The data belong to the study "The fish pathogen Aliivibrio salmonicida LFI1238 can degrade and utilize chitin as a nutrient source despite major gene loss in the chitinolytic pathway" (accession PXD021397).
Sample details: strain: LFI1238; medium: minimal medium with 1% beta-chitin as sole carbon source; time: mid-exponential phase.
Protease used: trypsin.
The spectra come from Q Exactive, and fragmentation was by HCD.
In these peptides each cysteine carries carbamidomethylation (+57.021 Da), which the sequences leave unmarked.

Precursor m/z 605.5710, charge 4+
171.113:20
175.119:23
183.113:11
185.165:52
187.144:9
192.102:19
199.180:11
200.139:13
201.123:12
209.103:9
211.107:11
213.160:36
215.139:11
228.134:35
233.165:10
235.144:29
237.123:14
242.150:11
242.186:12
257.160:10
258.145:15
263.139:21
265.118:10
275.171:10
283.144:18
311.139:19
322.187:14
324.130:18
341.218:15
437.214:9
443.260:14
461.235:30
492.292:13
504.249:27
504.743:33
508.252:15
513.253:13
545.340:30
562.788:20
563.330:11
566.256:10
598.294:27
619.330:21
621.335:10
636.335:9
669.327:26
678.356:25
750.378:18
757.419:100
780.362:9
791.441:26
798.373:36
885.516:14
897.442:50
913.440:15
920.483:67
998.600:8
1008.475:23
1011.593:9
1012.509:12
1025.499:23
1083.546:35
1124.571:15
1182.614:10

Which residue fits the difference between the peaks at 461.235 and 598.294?
Subtraction gives 137.059, which matches the residue mass of histidine (H) (137.059).

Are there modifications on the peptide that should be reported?
No, there is none to report.

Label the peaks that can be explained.
275.171 y2
461.235 y4
598.294 y5
669.327 y6
798.373 y7
897.442 y8
1025.499 y9
513.253 y9²⁺
1124.571 y10
562.788 y10²⁺
619.330 y11²⁺
171.113 b2
242.150 b3
492.292 b5
563.330 b6
678.356 b7
791.441 b8
920.483 b9
1083.546 b10
1182.614 b11
257.160 y2-H2O
258.145 y2-NH3
780.362 y7-H2O
1008.475 y9-NH3
504.249 y9-H2O²⁺
504.743 y9-NH3²⁺
185.165 internal VL-CO
200.139 internal VQ-CO
209.103 internal HA
213.160 internal VL
228.134 internal VQ
235.144 internal YV-CO
263.139 internal YV
322.187 internal ALH
324.130 internal HAD
341.218 internal LVQ
437.214 internal LHAD

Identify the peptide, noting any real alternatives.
{"AVALHADLEYVLVQVEAHGEQK": "99%"}
Further peaks fit a co-eluting peptide: YTIDHSSYFYFLKPDGSLIR [z=4] - y1 175.119, b2 265.118, y5 545.340, y7 757.419, y8 885.516, y9 998.600